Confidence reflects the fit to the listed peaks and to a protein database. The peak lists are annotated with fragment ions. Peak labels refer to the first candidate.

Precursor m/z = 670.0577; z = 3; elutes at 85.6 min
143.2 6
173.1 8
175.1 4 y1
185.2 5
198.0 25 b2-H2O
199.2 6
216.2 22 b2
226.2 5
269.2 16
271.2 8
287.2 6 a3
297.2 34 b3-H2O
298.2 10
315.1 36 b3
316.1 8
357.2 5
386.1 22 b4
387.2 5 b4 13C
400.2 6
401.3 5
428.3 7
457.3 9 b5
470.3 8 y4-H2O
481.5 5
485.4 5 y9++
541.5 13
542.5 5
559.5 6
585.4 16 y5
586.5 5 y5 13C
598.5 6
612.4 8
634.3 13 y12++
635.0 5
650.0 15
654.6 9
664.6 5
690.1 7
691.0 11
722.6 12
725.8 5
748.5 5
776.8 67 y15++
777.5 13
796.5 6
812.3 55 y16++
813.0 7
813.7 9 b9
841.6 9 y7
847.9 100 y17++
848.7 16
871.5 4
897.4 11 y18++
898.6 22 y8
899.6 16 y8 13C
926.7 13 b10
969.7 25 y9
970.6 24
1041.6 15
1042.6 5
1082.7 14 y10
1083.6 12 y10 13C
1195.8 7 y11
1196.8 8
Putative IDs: {"[Carbamyl]-ATVAAGDLALIAGQKPVITR": "highly likely"}
Modifications: carbamylation on the N-terminus
Chemical formula: C88H154N26O27
Theoretical neutral mass: 2007.1477 Da
Explained intensity: 65%
Backbone bonds with an ion: 12 of 19
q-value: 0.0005
From protein: Large ribosomal subunit protein uL5 (rplE, A0A1S1P4W9)
Residues: 59-78
Taxon: Methylorubrum extorquens
Measured neutral mass: 2007.151 Da

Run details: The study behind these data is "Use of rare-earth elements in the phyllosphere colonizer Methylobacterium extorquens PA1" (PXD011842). Origin (species): Methylorubrum extorquens PA1. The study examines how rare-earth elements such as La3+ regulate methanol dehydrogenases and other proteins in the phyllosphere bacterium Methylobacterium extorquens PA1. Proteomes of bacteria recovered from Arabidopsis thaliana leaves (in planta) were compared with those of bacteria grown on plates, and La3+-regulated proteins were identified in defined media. Proteins were subjected to digestion with trypsin. These are HCD spectra acquired on Orbitrap Fusion. Low-resolution MS/MS; allow 0.5 m/z on fragment masses.